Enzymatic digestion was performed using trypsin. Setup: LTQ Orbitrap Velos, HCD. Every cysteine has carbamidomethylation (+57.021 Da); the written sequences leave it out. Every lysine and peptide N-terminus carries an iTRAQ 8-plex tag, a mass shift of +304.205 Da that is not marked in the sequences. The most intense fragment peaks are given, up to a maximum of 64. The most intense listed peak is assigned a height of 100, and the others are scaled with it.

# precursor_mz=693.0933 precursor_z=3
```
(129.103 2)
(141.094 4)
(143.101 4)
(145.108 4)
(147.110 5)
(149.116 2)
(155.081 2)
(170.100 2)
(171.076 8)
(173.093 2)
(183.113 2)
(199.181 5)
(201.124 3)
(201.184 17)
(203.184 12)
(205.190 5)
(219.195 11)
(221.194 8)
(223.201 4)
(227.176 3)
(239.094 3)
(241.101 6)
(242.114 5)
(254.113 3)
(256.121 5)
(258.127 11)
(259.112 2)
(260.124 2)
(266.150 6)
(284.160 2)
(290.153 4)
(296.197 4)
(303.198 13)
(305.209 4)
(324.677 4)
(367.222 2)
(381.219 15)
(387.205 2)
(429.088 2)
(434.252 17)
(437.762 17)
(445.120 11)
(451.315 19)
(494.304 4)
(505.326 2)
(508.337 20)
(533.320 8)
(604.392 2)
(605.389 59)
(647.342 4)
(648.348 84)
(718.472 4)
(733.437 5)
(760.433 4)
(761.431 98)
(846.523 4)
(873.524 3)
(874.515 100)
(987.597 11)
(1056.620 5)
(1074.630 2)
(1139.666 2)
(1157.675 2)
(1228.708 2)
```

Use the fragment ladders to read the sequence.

Taking the precursor at m/z 693.0933 with its charge of 3+, we get a neutral mass of 2076.258 Da.

y ions read from the C-terminal end; the starting point is water plus a proton (19.018):
y1 451.315: +432.297 = K(+304.21)
y2 508.337: +57.022 = G
y3 605.389: +97.052 = P
y4 718.472: +113.083 = L/I
What remains between the final y ion and the whole peptide (MH+)? 1358.79 = a stretch of undetermined residues

Start at 1.007 (a proton) and follow the b series from the N-terminus:
b1 434.252: +433.245 = E with the terminal +304.21
b2 533.320: +99.068 = V
b3 648.348: +115.028 = D
b4 761.431: +113.083 = L/I
b5 874.515: +113.084 = L/I
b6 987.597: +113.082 = L/I
b7 1074.630: +87.033 = S

Across the two ladders, b 1074.630 to the complement of y 718.472: 285.17 = a stretch of undetermined residues

So far the sequence reads EVDLLLS(285.17 Da)LPGK, with masses in place of the unread parts. L = Leu or Ile.

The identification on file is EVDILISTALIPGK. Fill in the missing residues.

Gap 285.17 -> TAL (285.169)
Peptide mass: 2076.266 Da (calculated).

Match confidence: 99%
What each peak is: 155.081 internal PG; 173.093 internal TA; 183.113 internal IS-H2O; 199.181 internal IL-CO; 201.124 internal IS; 227.176 internal IL; 242.114 internal STA-H2O; 260.124 internal STA; 303.198 y3^2; 305.209 cleaved tag; 434.252 b1; 451.315 y1; 505.326 a2; 508.337 y2; 533.320 b2; 605.389 y3; 648.348 b3; 718.472 y4; 733.437 a4; 761.431 b4; 846.523 a5; 874.515 b5; 987.597 b6; 1056.620 b7-H2O; 1074.630 b7; 1157.675 b8-H2O; 1228.708 b9-H2O